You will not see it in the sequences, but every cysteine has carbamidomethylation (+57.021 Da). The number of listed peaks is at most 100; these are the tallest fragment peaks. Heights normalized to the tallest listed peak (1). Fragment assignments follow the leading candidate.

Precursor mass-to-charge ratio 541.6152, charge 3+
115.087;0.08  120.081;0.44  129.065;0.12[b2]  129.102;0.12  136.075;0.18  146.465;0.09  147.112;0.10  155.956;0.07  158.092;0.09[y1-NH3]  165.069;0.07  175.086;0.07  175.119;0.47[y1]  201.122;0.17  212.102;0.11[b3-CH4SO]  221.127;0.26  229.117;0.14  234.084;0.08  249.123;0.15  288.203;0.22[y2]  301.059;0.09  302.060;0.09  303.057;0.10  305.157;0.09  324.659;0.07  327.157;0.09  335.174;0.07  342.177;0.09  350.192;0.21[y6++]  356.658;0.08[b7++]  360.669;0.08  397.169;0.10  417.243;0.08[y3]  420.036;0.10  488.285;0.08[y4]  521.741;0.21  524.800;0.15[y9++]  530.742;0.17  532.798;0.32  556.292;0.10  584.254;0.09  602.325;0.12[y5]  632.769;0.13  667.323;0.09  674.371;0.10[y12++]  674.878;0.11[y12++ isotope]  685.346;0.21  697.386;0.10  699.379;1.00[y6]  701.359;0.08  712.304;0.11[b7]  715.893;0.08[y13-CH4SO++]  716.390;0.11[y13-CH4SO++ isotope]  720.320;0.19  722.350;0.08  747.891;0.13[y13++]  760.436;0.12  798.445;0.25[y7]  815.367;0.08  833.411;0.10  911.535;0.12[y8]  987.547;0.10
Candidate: GAM(+15.99)GLEHIVPNAELR - 0.99
Mods: oxidation on M3
Matched intensity: 42%
Species: Homo sapiens
Precursor neutral mass: 1621.824 Da
Residues the ladder does not order: G1-A2, G4-E6

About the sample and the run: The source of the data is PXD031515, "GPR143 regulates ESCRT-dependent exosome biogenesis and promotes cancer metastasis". This one is from Homo sapiens. The study asks how the atypical GPCR GPR143 controls ESCRT-dependent exosome biogenesis and exosome cargo in cancer cells. Proteins from either purified exosomes or GPR143-FLAG immunoprecipitates were separated by SDS gel, sliced and analysed by LC-MS/MS. The runs appear to compare GPR143-overexpressing samples (O) with vector controls (V), two samples each cut into nine gel slices. Recorded on Q Exactive.